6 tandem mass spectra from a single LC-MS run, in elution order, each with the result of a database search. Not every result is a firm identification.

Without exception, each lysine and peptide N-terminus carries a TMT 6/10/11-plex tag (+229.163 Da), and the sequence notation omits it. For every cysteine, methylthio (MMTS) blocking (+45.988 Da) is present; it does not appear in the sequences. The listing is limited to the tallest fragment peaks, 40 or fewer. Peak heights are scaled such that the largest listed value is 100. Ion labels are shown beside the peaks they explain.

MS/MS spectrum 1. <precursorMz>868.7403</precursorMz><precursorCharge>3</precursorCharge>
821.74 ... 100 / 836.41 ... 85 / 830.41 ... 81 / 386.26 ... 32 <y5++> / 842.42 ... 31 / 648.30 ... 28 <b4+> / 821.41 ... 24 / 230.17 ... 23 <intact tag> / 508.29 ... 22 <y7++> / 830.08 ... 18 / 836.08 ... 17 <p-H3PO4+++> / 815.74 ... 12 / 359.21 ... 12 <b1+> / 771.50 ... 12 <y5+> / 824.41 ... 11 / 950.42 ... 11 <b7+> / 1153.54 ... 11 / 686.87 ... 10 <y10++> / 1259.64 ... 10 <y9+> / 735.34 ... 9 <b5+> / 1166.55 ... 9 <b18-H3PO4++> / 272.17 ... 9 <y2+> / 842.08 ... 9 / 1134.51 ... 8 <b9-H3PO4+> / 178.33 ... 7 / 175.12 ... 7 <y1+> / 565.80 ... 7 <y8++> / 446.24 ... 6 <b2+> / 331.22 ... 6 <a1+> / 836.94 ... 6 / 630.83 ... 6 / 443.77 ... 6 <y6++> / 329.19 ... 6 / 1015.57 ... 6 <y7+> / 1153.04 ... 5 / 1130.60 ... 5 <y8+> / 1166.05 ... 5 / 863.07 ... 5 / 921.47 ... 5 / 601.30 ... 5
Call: ESSDSTNTT(+79.97)IEDEDAKAPR (uncertain, 55%) or ESSDSTNT(+79.97)TIEDEDAKAPR (outside chance, 30%) or ESSDST(+79.97)NTTIEDEDAKAPR (outside chance, 10%)
These differ only in where the modification sits.
Precursor neutral mass: 2603.199 Da

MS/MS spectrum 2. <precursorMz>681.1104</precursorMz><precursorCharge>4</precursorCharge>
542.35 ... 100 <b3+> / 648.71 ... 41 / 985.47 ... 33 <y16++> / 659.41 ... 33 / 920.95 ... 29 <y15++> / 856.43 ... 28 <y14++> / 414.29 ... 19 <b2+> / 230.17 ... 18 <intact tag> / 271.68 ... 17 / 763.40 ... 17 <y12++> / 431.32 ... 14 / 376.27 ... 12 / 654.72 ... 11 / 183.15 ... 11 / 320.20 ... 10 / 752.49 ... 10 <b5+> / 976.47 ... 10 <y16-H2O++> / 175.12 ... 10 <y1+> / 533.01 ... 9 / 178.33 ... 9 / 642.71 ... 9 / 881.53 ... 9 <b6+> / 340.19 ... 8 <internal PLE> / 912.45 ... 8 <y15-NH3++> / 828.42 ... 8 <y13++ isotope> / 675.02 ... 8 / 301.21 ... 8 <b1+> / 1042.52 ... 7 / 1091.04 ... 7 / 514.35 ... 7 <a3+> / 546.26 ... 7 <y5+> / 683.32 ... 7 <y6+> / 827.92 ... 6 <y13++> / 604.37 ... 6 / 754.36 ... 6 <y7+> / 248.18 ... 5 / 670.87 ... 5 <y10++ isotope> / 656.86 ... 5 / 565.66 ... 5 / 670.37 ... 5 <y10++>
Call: ALQPLEEGEGEEKVAHQAGDR (secure, 99%)
Chemical formula: C110[13C]8H191N31[15N]2O40
Precursor neutral mass: 2720.412 Da

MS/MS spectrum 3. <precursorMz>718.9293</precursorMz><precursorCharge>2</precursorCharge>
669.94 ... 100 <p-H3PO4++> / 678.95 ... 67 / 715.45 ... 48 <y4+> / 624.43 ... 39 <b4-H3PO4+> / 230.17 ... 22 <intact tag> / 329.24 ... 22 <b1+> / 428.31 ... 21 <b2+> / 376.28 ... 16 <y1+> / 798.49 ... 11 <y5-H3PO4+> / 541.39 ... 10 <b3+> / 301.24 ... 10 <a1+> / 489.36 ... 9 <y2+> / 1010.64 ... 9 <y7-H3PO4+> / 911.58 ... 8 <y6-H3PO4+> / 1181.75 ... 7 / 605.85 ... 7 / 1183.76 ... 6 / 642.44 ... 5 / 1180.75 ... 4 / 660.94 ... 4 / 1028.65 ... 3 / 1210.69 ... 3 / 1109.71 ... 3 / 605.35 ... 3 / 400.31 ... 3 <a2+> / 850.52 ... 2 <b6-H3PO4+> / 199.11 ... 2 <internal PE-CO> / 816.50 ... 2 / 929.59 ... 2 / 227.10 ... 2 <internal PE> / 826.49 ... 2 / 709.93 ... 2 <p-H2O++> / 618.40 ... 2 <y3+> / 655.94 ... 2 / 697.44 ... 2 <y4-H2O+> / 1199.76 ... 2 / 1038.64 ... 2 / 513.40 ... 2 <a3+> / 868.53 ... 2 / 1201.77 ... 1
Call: VVIT(+79.97)PEIK (secure, 99%)
Chemical formula: C58[13C]8H116N11[15N]2O19P
Precursor neutral mass: 1435.844 Da

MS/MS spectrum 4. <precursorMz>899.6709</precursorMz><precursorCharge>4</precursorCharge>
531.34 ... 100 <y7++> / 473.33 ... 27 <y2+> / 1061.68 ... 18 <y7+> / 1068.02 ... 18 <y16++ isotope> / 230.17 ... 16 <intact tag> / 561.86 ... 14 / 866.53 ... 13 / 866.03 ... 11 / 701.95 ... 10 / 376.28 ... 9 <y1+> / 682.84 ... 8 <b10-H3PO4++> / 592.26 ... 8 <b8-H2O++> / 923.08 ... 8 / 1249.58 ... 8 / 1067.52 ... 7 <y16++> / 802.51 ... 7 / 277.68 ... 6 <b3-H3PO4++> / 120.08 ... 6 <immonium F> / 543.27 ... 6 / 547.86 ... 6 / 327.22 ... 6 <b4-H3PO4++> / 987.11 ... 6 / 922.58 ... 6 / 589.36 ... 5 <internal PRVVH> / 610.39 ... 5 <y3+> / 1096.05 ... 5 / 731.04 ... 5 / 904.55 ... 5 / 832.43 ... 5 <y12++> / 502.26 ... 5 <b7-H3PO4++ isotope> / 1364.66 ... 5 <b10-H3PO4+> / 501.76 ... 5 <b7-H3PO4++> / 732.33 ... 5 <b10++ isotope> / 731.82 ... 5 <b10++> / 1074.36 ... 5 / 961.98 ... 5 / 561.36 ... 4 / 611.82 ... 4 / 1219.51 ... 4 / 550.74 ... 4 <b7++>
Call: RVS(+79.97)VCAETFNPDEEEEDNDPRVVHPK (probable, 90%)
Chemical formula: C143[13C]8H238N39[15N]2O54PS2
Precursor neutral mass: 3594.654 Da

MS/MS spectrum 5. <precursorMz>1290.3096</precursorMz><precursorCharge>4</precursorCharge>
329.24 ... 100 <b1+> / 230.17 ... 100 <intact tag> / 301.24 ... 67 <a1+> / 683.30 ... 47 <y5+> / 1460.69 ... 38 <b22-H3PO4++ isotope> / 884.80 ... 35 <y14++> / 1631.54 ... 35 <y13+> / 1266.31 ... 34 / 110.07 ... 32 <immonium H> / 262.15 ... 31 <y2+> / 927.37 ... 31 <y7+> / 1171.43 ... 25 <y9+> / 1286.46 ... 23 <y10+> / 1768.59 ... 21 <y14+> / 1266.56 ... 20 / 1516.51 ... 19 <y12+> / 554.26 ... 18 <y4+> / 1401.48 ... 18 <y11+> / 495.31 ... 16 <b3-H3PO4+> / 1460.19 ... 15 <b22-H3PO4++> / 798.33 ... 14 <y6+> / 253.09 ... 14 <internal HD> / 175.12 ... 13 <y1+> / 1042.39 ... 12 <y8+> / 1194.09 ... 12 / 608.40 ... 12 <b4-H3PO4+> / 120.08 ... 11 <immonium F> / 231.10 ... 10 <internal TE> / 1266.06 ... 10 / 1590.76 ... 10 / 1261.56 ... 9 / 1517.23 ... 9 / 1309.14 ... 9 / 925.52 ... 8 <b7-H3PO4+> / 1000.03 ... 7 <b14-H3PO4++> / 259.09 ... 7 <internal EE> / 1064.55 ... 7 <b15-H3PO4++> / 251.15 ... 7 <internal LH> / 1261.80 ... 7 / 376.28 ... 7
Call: VPS(+79.97)ISTETEEEEVKEEETETSDLFLHDDDDEDEDEYESR (probable, 90%) or VPSIS(+79.97)TETEEEEVKEEETETSDLFLHDDDDEDEDEYESR (outside chance, 5%)
These differ only in where the modification sits.
Chemical formula: C206[13C]8H324N47[15N]2O96P
Precursor neutral mass: 5157.209 Da

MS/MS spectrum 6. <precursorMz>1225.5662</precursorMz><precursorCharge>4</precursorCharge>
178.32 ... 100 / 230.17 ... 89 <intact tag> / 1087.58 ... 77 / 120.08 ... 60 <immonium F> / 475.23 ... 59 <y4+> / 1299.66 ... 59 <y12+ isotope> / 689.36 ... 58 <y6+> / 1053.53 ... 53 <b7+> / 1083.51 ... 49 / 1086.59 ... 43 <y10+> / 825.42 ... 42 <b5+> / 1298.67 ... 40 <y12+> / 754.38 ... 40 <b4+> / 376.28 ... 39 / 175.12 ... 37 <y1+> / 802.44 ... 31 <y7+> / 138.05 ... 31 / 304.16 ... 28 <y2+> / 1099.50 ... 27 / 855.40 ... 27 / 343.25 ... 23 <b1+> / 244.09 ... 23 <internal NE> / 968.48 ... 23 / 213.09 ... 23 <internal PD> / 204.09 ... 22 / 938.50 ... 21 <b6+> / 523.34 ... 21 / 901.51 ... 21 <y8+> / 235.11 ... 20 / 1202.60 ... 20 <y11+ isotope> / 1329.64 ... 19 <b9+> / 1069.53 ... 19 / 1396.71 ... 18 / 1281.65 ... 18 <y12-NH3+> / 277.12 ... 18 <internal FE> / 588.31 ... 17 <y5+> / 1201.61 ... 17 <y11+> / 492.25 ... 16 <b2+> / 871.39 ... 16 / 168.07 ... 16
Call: LCYVALDFEQEMATAAS(+79.97)SSS(+79.97)LEKGYELPDGQVITIGNER (outside chance, 5%) or LCYVALDFEQEMATAAS(+79.97)S(+79.97)SSLEKGYELPDGQVITIGNER (outside chance, 5%) or LCYVALDFEQEMATAAS(+79.97)SS(+79.97)SLEKGYELPDGQVITIGNER (outside chance, 5%) or LCYVALDFEQEMATAASS(+79.97)SS(+79.97)LEKGYELPDGQVITIGNER (outside chance, 5%)
These differ only in where the modification sits.
Precursor neutral mass: 4898.236 Da

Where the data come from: Taxon: Mus musculus. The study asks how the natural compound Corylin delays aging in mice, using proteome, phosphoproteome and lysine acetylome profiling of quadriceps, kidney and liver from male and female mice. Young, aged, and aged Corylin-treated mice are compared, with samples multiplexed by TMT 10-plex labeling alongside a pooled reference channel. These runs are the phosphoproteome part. The digesting enzyme was trypsin. Acquisition was done on Orbitrap Fusion Lumos.